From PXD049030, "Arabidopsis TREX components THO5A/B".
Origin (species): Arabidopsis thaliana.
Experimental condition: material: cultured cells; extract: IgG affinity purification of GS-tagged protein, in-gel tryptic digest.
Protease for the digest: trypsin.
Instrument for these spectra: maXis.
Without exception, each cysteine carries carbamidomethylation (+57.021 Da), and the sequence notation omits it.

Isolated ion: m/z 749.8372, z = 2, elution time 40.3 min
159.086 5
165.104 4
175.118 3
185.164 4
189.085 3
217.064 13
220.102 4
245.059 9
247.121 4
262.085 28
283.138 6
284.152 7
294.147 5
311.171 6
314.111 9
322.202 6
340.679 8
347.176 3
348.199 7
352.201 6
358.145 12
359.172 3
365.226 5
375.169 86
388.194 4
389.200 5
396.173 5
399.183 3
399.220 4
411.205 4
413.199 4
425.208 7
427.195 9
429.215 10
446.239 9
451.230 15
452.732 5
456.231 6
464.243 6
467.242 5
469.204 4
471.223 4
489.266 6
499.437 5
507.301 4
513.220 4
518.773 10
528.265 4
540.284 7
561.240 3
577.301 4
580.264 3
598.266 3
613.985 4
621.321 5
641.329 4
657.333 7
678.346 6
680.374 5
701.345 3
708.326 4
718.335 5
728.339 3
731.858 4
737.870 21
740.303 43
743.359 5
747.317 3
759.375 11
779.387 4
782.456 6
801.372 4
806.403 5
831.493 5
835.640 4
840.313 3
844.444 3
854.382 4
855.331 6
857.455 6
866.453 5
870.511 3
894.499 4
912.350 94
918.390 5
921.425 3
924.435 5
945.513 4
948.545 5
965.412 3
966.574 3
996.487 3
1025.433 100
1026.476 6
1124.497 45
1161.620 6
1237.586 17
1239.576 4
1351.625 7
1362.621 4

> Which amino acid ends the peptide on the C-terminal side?
The residue is arginine (R).

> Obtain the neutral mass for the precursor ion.
M = (m/z − 1.00728) × 2 = 1497.660 Da.

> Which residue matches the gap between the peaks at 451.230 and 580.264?
The residue matching the gap of 129.034 is glutamate (E), residue mass 129.043.

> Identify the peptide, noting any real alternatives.
#1 M(+15.99)NLVLGDCEEFR | 99%

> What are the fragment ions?
y8 1025.433
y7 912.350
b3 375.169
y9 1124.497
y5 740.303
b2 262.085
y10 1237.586
y3 451.230
b3-NH3 358.145
b7 759.375
b2-NH3 245.059
y11 1351.625
y6 855.331
b3-CH4SO 311.171
b4-H2O 456.231
y8^2+ 513.220
y4 580.264
y1 175.118
a3 347.176

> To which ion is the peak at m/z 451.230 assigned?
m/z 451.230, ion y3, the last 3 residues (EFR), charge 1+.

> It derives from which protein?
Small nuclear ribonucleoprotein-associated protein (At4g20440, A0A384KCA8), residues 38 to 49; it is shared, with other genes numbering 4.

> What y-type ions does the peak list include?
y1, y3, y4, y5, y6, y7, y8, y9, y10 and y11.

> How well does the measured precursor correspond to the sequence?
From the calculated m/z, 749.8369, an error of +0.4 ppm follows.